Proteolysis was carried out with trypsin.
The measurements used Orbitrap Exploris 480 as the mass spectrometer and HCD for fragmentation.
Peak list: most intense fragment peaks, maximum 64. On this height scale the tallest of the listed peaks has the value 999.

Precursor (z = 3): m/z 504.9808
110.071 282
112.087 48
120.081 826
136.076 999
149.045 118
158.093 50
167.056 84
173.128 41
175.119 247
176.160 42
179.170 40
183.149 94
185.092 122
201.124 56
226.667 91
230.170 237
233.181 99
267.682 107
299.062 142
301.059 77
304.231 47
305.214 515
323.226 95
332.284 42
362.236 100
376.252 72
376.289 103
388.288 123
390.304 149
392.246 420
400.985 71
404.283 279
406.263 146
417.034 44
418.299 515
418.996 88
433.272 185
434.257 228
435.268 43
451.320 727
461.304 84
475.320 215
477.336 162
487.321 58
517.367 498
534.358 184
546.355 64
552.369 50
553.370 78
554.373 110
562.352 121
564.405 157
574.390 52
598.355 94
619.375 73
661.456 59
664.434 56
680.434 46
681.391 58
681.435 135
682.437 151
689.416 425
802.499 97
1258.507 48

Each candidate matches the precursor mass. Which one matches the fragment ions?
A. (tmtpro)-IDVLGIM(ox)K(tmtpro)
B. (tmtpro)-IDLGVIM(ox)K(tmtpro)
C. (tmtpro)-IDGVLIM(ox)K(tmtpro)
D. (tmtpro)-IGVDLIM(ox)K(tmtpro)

Pick D, (tmtpro)-IGVDLIM(ox)K(tmtpro). Looking at matched b and y ions, we get 4 for A, 4 for B, 5 for C and 7 for D.

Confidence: highly likely, 90%
Other possibilities: (tmtpro)-LGVDISATK(tmtpro) selected as M+1, less likely, 5%
Assigned peaks, assuming the first: {"cleaved tag": 305.21, "a1": 390.30, "b1": 418.30, "y1": 451.32, "b2": 475.32, "y2-CH4SO": 534.36, "b3": 574.39, "y2": 598.36, "b4": 689.42, "b5": 802.50}